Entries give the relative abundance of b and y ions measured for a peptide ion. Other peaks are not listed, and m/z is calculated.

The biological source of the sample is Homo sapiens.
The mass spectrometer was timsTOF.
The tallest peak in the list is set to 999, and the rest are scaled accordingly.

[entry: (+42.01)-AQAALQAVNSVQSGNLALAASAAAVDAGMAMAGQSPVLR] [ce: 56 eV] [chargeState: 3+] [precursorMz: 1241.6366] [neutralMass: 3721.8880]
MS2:
313.151 / 521 b3
384.188 / 739 b4
387.271 / 915 y3
414.240 / 579 y8 2+
484.324 / 806 y4
497.272 / 823 b5
571.356 / 873 y5
609.310 / 260 y12 2+
625.330 / 437 b6
696.367 / 470 b7
699.415 / 999 y6
756.436 / 865 y7
795.436 / 496 b8
827.473 / 999 y8
958.514 / 680 y9
996.511 / 437 b10
1029.527 / 479 y22 2+
1029.551 / 210 y10
1160.591 / 705 y11
1217.613 / 437 y12
1223.638 / 277 b12
1288.650 / 663 y13
1403.677 / 412 y14
1464.737 / 622 y31 2+
1502.745 / 386 y15
1573.782 / 403 y16
1670.361 / 521 y35 2+

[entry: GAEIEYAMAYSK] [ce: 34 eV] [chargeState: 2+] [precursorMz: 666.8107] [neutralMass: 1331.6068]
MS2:
258.108 / 181 b3
371.193 / 131 b4
397.208 / 181 y3
468.245 / 214 y4
500.235 / 90 b5
599.286 / 85 y5
663.298 / 103 b6
670.323 / 322 y6
734.336 / 296 b7
833.386 / 999 y7
865.376 / 76 b8
936.413 / 73 b9
962.429 / 301 y8
1075.513 / 255 y9
1204.555 / 92 y10

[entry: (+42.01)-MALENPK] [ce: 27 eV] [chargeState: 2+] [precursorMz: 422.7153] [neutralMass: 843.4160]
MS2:
244.166 / 673 y2
487.222 / 84 b4
487.251 / 186 y4
600.335 / 56 y5
601.265 / 999 b5
671.372 / 249 y6
698.318 / 111 b6

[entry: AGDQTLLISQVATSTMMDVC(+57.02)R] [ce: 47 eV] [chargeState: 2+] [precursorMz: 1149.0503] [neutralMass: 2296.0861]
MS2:
372.151 / 999 b4
680.285 / 457 y5
699.367 / 508 b7
811.326 / 406 y6
899.483 / 390 b9
1027.542 / 677 b10
1126.610 / 474 b11
1171.490 / 440 y10
1385.727 / 390 b14
1485.649 / 356 y13

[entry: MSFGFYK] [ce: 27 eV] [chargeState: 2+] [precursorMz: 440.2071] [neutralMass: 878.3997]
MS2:
310.176 / 244 y2
457.245 / 406 y3
514.266 / 762 y4
661.334 / 961 y5
748.366 / 999 y6

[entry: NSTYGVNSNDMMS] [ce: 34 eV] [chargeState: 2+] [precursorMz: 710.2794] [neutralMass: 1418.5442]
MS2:
368.131 / 654 y3
523.215 / 745 b5
622.283 / 999 b6
684.233 / 230 y6
736.326 / 642 b7
798.276 / 375 y7
823.358 / 593 b8
897.344 / 357 y8
954.366 / 357 y9
1052.428 / 394 b10
1183.468 / 818 b11
1305.509 / 321 y12

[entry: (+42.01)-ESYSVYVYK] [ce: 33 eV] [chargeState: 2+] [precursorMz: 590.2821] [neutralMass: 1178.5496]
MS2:
259.092 / 174 b2
310.176 / 414 y2
409.245 / 291 y3
422.156 / 180 b3
509.188 / 77 b4
572.308 / 898 y4
608.256 / 95 b5
671.376 / 103 y5
758.408 / 999 y6
771.320 / 82 b6
870.388 / 77 b7
921.472 / 689 y7
1008.504 / 221 y8

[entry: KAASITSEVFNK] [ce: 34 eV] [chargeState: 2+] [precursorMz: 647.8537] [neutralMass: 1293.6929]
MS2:
261.156 / 408 y2
271.176 / 666 b3
358.208 / 448 b4
408.224 / 522 y3
471.293 / 299 b5
507.293 / 924 y4
572.340 / 609 b6
636.335 / 539 y5
659.372 / 551 b7
723.367 / 327 y6
788.415 / 442 b8
824.415 / 999 y7
887.483 / 792 b9
937.499 / 333 y8
1024.531 / 201 y9
1034.552 / 425 b10
1095.568 / 195 y10
1148.595 / 287 b11
1166.605 / 856 y11

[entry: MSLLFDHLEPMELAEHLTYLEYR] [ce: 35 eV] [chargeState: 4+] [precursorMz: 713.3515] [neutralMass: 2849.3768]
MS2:
219.080 / 453 b2
332.164 / 500 b3
338.182 / 440 y2
445.248 / 559 b4
467.225 / 480 y3
543.768 / 486 b9 2+
547.785 / 853 y8 2+
580.309 / 300 y4
592.294 / 333 b10 2+
592.316 / 300 b5
612.306 / 446 y9 2+
657.815 / 366 b11 2+
704.367 / 646 y11 2+
722.336 / 226 b12 2+
743.372 / 999 y5
768.888 / 400 y12 2+
834.409 / 693 y13 2+
844.402 / 759 b7
844.420 / 260 y6
882.935 / 992 y14 2+
947.447 / 286 b16 2+
947.456 / 639 y15 2+
957.486 / 839 b8
957.504 / 539 y7
1003.989 / 306 b17 2+
1003.998 / 866 y16 2+
1086.529 / 280 b9
1094.563 / 400 y8
1183.582 / 333 b10
1192.587 / 193 b20 2+
1223.605 / 400 y9
1294.643 / 233 y10

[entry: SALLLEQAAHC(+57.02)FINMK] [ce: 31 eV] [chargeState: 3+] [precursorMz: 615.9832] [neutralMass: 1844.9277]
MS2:
272.160 / 999 b3
475.223 / 516 y7 2+
674.810 / 451 y11 2+
731.352 / 790 y12 2+
787.895 / 959 y13 2+
1020.475 / 677 y8
1091.512 / 483 y9

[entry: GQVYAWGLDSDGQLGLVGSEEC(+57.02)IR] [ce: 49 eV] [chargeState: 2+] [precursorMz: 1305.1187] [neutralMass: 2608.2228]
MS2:
577.276 / 407 y4
705.336 / 371 b6
706.319 / 549 y5
762.357 / 999 b7
850.372 / 471 y7
875.441 / 321 b8
949.441 / 371 y8
990.468 / 293 b9
1077.500 / 278 b10
1119.546 / 735 y10
1249.548 / 471 b12
1417.710 / 385 y13

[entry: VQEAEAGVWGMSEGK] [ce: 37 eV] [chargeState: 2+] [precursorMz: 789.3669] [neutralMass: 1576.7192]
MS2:
420.209 / 309 y4
428.214 / 673 b4
551.249 / 254 y5
557.257 / 392 b5
608.271 / 298 y6
628.294 / 364 b6
685.315 / 265 b7
784.384 / 999 b8
794.350 / 403 y7
893.419 / 508 y8
950.440 / 635 y9
970.463 / 160 b9
1021.477 / 414 y10
1027.484 / 364 b10
1150.520 / 298 y11
1221.557 / 221 y12
1245.557 / 193 b12
1350.599 / 210 y13